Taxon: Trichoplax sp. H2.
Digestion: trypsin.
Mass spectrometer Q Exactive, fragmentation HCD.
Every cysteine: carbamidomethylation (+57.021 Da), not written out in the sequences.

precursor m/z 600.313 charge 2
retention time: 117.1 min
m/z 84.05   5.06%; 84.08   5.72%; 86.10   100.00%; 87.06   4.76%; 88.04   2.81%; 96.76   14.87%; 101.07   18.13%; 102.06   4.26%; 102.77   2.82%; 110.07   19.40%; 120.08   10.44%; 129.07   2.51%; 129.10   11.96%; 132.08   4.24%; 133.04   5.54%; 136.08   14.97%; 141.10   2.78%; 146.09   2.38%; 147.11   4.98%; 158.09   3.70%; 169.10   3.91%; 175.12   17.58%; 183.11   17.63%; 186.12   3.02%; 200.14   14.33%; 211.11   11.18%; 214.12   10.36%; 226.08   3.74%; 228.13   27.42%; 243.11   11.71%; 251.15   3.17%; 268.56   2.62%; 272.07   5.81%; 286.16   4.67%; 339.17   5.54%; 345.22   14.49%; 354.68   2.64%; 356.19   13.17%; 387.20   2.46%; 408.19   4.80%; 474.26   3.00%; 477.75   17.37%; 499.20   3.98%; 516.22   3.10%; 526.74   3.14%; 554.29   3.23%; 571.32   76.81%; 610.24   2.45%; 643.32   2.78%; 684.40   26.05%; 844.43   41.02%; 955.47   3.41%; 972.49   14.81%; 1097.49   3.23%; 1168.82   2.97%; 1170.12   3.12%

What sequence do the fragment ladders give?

The 2+ precursor at m/z 600.313 corresponds to a neutral mass of 1198.611 Da.

Take water plus a proton (19.018) as the start and read the y series from the C-terminus:
y1 175.12: +156.10 = R
y3 345.22: +170.10 = possibly A + V, or G + L/I (order not shown)
y4 474.26: +129.04 = E
y5 571.32: +97.06 = P
y6 684.40: +113.08 = L/I
y7 844.43: +160.03 = C(+57.02)
y8 972.49: +128.06 = Q
MH+ minus the last y ion: 227.13 = possibly A + R, or L/I + N, or Q + V (order not shown)

From the N-terminus, the b series, with one proton (1.007) as its origin:
b2 228.13: +227.12 = possibly A + R, or L/I + N, or Q + V (order not shown)
b3 356.19: +128.06 = Q
b4 516.22: +160.03 = C(+57.02)

Together the steps give [227.12 Da]QCLPE[170.10 Da]R, with each open stretch written as its mass. Read L as L or I.

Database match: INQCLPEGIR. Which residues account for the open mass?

227.12 Da is IN, whose residues add up to 227.127.
170.10 Da is GI, whose residues add up to 170.106.
The peptide's calculated mass is 1198.613 Da.

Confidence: confident
Fragment assignments: 175.12 -> y1 +R | 345.22 -> y3 +GI | 474.26 -> y4 +E | 571.32 -> y5 +P | 286.16 -> y5²⁺ | 684.40 -> y6 +L | 844.43 -> y7 +C | 972.49 -> y8 +Q | 228.13 -> b2 +IN | 356.19 -> b3 +Q | 516.22 -> b4 +C | 158.09 -> y1-NH3 | 554.29 -> y5-NH3 | 955.47 -> y8-NH3 | 477.75 -> y8-H2O²⁺ | 211.11 -> b2-NH3 | 339.17 -> b3-NH3 | 499.20 -> b4-NH3 | 200.14 -> a2 | 243.11 -> int(NQ) | 84.05 -> immonium E-H2O | 86.10 -> immonium L/I | 87.06 -> immonium N | 101.07 -> immonium Q | 102.06 -> immonium E | 133.04 -> immonium C(cam)